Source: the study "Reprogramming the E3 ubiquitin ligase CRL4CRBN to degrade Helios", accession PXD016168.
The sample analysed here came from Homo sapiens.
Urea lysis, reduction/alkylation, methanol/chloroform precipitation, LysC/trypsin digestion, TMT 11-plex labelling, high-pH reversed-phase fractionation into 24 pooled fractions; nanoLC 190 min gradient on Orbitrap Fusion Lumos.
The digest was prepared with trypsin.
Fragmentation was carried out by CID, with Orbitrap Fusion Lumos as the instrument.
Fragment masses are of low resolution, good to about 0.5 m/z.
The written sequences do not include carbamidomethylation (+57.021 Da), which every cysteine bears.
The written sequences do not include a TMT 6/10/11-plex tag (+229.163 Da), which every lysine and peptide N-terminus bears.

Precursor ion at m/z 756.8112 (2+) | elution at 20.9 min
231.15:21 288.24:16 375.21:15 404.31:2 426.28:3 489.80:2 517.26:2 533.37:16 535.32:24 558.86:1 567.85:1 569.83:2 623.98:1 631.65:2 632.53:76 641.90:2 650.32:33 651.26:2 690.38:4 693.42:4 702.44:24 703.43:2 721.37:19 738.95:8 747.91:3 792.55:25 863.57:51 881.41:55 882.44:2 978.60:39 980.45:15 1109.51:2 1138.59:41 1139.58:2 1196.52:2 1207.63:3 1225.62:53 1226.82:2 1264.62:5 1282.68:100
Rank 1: SSEVCADCSGPD - 99%
Mods: only the fixed ones
Molecular formula: C55[13C]4H94N15[15N]O26S2
Calculated monoisotopic mass: 1511.6071 Da
Error: +0.5 ppm
Cleavages seen: 10 of 11
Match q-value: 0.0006
Organism: Homo sapiens
Observed mass: 1511.608 Da
Matched peaks: 231.15 = y2, 288.24 = y3, 375.21 = y4, 535.32 = y5, 650.32 = y6, 721.37 = y7, 881.41 = y8, 980.45 = y9, 1109.51 = y10, 1196.52 = y11, 404.31 = b2, 533.37 = b3, 632.53 = b4, 792.55 = b5, 863.57 = b6, 978.60 = b7, 1138.59 = b8, 1225.62 = b9, 1282.68 = b10, 517.26 = y5-H2O, 1207.63 = b9-H2O, 1264.62 = b10-H2O, 747.91 = prec-H2O²⁺, 651.26 = y6+i, 882.44 = y8+i, 1139.58 = b8+i, 1226.82 = b9+i